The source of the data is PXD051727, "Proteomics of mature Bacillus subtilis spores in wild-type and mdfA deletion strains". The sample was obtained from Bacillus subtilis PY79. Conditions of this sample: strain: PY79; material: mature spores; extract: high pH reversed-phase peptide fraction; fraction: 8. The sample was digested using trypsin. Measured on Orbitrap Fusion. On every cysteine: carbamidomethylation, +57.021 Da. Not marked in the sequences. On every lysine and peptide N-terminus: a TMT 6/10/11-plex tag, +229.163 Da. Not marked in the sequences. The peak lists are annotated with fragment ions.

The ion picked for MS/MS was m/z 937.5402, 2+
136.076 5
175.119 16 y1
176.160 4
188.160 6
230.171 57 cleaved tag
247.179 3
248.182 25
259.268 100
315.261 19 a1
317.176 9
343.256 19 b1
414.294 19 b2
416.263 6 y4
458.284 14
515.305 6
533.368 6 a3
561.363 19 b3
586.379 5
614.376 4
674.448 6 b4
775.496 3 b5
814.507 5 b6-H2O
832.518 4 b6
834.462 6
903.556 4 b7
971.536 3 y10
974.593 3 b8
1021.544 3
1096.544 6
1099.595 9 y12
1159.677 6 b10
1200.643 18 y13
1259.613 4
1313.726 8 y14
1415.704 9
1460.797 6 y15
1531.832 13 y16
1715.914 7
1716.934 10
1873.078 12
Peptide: IAFITGAAQGIGEAVAR
Certainty: secure
Mods: only the fixed ones
Chemical formula: C81[13C]4H141N22[15N]O24
Calculated mass: 1873.0624 Da
Matched intensity: 51%
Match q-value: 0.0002
From protein: 2,3-dihydro-2,3-dihydroxybenzoate dehydrogenase (dhbA, P39071)
Residues: 10-26
Order not fixed by the main ion series: Q9-G10, I11-E13, A14-A16